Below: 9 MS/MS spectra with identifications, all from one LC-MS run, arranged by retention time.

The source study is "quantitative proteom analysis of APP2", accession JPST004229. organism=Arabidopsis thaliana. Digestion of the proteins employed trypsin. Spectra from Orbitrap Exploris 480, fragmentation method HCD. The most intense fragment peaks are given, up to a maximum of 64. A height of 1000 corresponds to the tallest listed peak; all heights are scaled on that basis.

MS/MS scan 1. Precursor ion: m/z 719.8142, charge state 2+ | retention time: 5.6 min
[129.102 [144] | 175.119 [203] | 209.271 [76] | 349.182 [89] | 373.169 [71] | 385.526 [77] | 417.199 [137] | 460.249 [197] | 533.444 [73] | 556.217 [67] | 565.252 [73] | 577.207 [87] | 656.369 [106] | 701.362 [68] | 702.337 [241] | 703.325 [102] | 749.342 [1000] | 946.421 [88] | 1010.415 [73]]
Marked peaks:
175.119,y1
349.182,y3
565.252,y5
749.342,y7
1010.415,y9
946.421,y9-CH4SO
Best hit: LSNNNM[Oxidation]PSSESSR
Match confidence: good, 90%
Bonds covered: 5 of 12
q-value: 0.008

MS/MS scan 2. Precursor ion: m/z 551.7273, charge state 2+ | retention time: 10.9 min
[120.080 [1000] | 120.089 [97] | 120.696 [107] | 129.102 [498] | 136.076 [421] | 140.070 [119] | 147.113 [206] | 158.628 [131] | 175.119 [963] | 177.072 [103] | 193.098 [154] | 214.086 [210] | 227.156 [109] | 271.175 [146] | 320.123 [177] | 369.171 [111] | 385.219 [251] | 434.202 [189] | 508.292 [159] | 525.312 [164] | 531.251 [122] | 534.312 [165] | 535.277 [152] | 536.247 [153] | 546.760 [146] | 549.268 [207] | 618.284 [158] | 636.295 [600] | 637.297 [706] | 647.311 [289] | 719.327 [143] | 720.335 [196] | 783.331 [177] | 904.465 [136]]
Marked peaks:
175.119,y1
549.268,y5
636.295,y6
783.331,y7
320.123,b3
531.251,y5-H2O
618.284,y6-H2O
120.080,Imm-F
Best hit: GDFM[Oxidation]SGTTDR
Match confidence: good, 90%
Bonds covered: 4 of 9
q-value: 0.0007

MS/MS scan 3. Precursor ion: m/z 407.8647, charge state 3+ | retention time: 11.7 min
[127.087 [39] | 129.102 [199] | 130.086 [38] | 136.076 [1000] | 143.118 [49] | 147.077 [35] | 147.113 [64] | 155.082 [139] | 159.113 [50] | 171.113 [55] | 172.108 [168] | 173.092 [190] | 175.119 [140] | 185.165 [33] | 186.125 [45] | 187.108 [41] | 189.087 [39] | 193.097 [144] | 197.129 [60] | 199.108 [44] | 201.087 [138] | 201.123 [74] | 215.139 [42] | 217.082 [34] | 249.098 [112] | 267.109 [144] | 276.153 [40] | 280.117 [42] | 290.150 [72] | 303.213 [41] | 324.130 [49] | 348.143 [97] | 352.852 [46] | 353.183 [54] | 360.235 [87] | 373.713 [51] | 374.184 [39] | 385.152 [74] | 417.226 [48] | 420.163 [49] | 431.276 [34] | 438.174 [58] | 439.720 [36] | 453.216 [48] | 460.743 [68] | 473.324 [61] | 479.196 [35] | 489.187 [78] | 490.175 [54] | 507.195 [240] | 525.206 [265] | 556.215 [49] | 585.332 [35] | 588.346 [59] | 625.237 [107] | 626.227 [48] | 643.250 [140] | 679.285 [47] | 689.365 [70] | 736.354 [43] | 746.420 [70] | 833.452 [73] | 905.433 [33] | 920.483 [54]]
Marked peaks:
175.119,y1
303.213,y2
276.153,y4++
374.184,y9+++
199.108,b2
171.113,a2
Best hit: TPEDLDTM[Oxidation]KR
Match confidence: good, 90%
Bonds covered: 5 of 9
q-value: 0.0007
Likely co-fragmented peptide: AEVSSGTDIGKR [z=3] - b2 201.087, y3 360.235, y5 588.346, y7 746.420, y8 833.452, y9 920.483

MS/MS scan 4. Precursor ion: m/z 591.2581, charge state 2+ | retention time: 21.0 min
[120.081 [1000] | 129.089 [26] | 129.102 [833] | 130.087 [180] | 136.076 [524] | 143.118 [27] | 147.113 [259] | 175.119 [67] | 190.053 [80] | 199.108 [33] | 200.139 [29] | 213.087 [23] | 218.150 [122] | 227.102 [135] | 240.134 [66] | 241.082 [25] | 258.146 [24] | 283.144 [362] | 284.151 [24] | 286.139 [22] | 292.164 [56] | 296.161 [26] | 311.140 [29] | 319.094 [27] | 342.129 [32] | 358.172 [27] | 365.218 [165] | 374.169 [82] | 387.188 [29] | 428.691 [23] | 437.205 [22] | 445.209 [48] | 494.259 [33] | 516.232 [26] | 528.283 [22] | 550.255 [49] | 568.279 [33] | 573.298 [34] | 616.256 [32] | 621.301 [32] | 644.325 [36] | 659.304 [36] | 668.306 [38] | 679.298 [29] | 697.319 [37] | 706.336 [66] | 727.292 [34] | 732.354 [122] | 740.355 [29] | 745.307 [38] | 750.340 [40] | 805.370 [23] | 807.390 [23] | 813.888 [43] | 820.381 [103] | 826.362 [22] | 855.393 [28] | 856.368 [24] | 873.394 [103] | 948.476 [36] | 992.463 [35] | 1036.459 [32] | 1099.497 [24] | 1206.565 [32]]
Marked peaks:
175.119,y1
621.301,y6
750.340,y7
992.463,y9
190.053,b1
319.094,b2
Best hit: [Acetyl]-M[Oxidation]ELESTSNGR
Match confidence: good, 90%
Bonds covered: 5 of 9
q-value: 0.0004

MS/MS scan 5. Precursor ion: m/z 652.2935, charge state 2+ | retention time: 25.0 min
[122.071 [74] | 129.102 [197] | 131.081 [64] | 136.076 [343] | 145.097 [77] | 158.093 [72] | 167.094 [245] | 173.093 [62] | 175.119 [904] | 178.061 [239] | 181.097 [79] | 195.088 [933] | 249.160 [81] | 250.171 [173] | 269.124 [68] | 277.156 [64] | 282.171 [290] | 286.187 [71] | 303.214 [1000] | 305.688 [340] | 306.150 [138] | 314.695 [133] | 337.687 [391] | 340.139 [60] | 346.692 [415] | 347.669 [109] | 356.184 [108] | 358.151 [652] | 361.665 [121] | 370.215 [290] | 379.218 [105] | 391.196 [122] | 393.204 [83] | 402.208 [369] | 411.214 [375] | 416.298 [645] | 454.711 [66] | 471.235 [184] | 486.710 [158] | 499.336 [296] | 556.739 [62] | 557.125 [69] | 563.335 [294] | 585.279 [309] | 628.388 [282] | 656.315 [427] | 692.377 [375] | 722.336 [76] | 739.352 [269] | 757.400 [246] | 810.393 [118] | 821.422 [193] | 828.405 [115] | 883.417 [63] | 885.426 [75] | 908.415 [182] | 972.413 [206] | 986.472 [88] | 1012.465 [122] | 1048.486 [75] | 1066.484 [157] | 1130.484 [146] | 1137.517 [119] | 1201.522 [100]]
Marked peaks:
175.119,y1
391.196,y3
883.417,y7
1012.465,y8
158.093,y1-NH3
136.076,Imm-Y
Best hit: YQEYITDSER
Match confidence: good, 90%
Bonds covered: 4 of 9
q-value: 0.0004

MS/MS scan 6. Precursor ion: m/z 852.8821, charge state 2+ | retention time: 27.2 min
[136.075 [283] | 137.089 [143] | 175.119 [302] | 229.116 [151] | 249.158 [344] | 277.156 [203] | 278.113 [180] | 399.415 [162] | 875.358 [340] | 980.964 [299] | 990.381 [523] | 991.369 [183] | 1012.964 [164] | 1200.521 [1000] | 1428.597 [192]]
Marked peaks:
175.119,y1
875.358,y9
990.381,y10
1200.521,y12
1428.597,y15
277.156,b2
249.158,a2
229.116,internal ID
278.113,internal YGG
136.075,Imm-Y
Best hit: LYGGNPIDNGEGNGGDR
Match confidence: good, 90%
Bonds covered: 5 of 16
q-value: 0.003

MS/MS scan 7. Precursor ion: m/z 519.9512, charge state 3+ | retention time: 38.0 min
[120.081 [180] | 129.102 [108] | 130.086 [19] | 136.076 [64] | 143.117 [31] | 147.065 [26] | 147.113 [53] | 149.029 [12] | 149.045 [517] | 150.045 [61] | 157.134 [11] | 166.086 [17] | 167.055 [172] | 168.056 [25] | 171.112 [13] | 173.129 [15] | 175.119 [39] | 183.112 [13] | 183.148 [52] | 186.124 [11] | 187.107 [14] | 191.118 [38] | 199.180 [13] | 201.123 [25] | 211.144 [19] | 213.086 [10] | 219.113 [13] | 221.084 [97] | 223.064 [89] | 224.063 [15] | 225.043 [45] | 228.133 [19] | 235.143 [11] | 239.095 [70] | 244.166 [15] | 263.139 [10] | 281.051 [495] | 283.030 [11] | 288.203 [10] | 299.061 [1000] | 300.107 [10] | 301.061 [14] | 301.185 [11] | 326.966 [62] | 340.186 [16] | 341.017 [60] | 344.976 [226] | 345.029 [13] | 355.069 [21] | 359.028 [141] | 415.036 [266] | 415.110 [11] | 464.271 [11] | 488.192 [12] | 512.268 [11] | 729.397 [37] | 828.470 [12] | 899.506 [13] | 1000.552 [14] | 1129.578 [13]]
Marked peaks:
147.113,y1
301.185,y3
729.397,y7
828.470,y8
899.506,y9
1000.552,y10
1129.578,y11
219.113,b2
129.102,y1-H2O
130.086,y1-NH3
186.124,y2-H2O
187.107,y2-NH3
191.118,a2
120.081,Imm-F
Best hit: AFPIETAVSNARPGK
Match confidence: good, 90%
Bonds covered: 8 of 14
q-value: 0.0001

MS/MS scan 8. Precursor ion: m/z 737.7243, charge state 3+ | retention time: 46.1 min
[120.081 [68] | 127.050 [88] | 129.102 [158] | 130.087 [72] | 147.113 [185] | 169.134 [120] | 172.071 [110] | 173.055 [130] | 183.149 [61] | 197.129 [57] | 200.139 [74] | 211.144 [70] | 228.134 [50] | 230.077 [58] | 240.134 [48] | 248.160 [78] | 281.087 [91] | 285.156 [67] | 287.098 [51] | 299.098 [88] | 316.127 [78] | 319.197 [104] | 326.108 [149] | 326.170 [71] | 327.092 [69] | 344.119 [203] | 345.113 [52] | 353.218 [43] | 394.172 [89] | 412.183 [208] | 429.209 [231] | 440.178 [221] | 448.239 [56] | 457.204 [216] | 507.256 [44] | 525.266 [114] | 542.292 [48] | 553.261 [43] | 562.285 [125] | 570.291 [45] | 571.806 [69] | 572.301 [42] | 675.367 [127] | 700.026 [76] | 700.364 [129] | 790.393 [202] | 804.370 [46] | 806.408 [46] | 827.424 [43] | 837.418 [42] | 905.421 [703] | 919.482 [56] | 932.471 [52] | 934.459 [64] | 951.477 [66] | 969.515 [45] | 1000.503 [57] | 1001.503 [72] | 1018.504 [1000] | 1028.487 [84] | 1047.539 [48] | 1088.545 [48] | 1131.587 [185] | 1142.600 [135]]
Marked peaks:
147.113,y1
804.370,y7
932.471,y8
1142.600,y10
571.806,y10++
837.418,y15++
951.477,y17++
700.026,y19+++
211.144,b2
827.424,b8
129.102,y1-H2O
130.087,y1-NH3
394.172,y7-NH3++
919.482,y17-CH4SO++
183.149,a2
700.364,y19+++ isotope
Best hit: IPVEVM[Oxidation]AALEPIKDNEEAVK
Match confidence: good, 90%
Bonds covered: 9 of 19
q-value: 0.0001
Likely co-fragmented peptide: GDGNILDDLNEATK [z=2] - b2 173.055, b3 230.077, y2 248.160, y3 319.197, b4 344.119, y4 448.239, b5 457.204, y5 562.285, b6 570.291, y6 675.367, y7 790.393, y8 905.421, y9 1018.504, y10 1131.587

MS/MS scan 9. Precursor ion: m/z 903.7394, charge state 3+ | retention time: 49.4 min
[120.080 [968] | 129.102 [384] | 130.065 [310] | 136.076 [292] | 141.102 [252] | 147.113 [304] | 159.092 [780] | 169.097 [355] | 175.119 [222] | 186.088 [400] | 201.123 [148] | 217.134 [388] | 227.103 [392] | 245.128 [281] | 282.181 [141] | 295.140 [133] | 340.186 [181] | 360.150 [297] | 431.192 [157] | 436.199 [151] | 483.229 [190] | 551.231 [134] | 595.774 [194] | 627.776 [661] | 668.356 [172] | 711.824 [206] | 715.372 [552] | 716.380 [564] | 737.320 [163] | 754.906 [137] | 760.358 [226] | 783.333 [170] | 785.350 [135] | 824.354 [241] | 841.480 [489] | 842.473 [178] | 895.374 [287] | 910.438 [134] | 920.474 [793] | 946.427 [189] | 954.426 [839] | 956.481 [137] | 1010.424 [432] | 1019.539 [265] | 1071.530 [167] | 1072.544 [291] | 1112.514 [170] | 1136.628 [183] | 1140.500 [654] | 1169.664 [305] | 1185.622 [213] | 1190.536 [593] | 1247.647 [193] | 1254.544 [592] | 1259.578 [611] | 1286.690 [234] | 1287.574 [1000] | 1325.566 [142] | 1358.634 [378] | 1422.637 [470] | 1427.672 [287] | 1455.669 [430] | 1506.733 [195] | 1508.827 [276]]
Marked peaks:
175.119,y1
436.199,y3
551.231,y4
737.320,y6
824.354,y7
1010.424,y9
1254.544,y11
627.776,y11++
1325.566,y12
1422.637,y13
711.824,y13++
785.350,y14++
483.229,b4
954.426,b9
1140.500,b10
1287.574,b11
1455.669,b13
760.358,y7-CH4SO
946.427,y9-CH4SO
1190.536,y11-CH4SO
595.774,y11-CH4SO++
1358.634,y13-CH4SO
1112.514,a10
1259.578,a11
1427.672,a13
431.192,internal APFD
120.080,Imm-F
159.092,Imm-W
Best hit: DRPNPSTGEWFPAPFDASSVDNM[Oxidation]R
Match confidence: firm, 99%
Bonds covered: 12 of 23
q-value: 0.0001